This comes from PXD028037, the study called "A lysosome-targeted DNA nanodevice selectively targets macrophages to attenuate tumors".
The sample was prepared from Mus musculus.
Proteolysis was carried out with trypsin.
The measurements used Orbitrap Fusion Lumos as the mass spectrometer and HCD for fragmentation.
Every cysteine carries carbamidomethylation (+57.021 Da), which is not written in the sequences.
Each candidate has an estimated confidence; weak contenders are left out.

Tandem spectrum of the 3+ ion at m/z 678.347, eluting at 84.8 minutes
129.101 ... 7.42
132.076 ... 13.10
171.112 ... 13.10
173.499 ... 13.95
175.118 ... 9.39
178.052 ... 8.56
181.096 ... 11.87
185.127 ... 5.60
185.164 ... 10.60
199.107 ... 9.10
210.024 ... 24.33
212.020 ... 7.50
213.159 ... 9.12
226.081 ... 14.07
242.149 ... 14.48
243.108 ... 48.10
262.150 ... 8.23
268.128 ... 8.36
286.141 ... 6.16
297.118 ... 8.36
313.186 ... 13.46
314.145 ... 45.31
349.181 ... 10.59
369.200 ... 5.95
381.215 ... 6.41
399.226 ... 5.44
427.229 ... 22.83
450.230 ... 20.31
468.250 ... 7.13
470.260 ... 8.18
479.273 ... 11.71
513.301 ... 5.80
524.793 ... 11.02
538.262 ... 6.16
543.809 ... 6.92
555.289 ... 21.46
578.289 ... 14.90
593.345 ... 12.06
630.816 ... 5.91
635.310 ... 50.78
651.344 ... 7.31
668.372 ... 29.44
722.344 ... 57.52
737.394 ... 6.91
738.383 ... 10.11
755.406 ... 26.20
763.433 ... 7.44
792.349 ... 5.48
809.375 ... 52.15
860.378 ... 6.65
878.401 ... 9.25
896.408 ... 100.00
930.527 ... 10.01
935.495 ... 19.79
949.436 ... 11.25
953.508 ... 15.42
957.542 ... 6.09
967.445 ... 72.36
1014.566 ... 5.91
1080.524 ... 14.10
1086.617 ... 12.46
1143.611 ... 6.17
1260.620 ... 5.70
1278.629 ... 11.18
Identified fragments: y1+ at 175.118, y2+ at 262.150, y3+ at 349.181, y4+ at 450.230, y5+ at 578.289, y6+ at 635.310, y7+ at 722.344, y8+ at 809.375, y9+ at 896.408, y10+ at 967.445, y11+ at 1080.524, y13+ at 1278.629, b2+ at 243.108, b3+ at 314.145, b4+ at 427.229, b5+ at 555.289, b6+ at 668.372, b7+ at 755.406, b9+ at 953.508, y8-NH3+ at 792.349, y9-H2O+ at 878.401, y10-H2O+ at 949.436, y13-H2O+ at 1260.620, y13-H2O++ at 630.816, b2-NH3+ at 226.081, b3-NH3+ at 297.118, b5-NH3+ at 538.262, b6-NH3+ at 651.344, b7-H2O+ at 737.394, b7-NH3+ at 738.383, b9-H2O+ at 935.495, internal PT-CO at 171.112, internal PT-H2O at 181.096, internal AI at 185.127, internal PT at 199.107, internal IQ at 242.149, internal SPT-H2O at 268.128, internal SPT at 286.141, internal QAI at 313.186, internal ISPT at 399.226, internal PTIAS at 470.260
Best match: NQAIQISPTIASSSGQTSSR
ID confidence: very high
Modified residues: none
Matched intensity: 79%
Bond coverage: 17 of 19
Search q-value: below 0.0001
Precursor neutral mass: 2032.019 Da
Order not shown by the fragments: N1-Q2, P8-T9